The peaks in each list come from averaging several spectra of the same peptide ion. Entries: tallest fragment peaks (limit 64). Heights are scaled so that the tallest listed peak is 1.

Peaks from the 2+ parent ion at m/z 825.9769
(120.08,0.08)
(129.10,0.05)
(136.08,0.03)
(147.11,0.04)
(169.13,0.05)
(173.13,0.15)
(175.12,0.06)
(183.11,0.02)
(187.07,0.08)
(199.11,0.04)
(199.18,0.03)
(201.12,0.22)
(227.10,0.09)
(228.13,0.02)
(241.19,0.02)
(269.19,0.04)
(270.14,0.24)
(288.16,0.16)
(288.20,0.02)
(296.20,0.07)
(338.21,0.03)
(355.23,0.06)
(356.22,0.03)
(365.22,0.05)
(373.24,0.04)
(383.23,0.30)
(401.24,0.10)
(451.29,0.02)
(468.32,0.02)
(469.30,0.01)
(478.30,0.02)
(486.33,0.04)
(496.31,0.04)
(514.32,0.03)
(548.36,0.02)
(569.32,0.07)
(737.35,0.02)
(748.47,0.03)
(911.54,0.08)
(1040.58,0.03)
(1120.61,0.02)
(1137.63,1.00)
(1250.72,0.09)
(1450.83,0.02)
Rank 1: SLSLLPEYSLFILR, probability 99%
PTMs: none
Chemical formula: C79H127N17O21
Theoretical neutral mass: 1649.9392 Da
From protein: Uncharacterized protein YkgG (ykgG, P77433)
Ions assigned:
mz,ion
120.08,imm. F
136.08,imm. Y
173.13,a2
175.12,y1
183.11,b2-H2O
199.11,PE-CO internal
201.12,b2
227.10,PE internal
270.14,b3-H2O
288.16,b3
288.20,y2
373.24,a4
383.23,b4-H2O
401.24,b4
486.33,a5
496.31,b5-H2O
514.32,b5
548.36,y4
569.32,y9^2
737.35,PEYSLF internal
748.47,y6
911.54,y7
1040.58,y8
1120.61,y9-NH3
1137.63,y9
1450.83,y12

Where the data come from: Taxonomy: Escherichia coli. The technique used to fragment the peptides was HCD.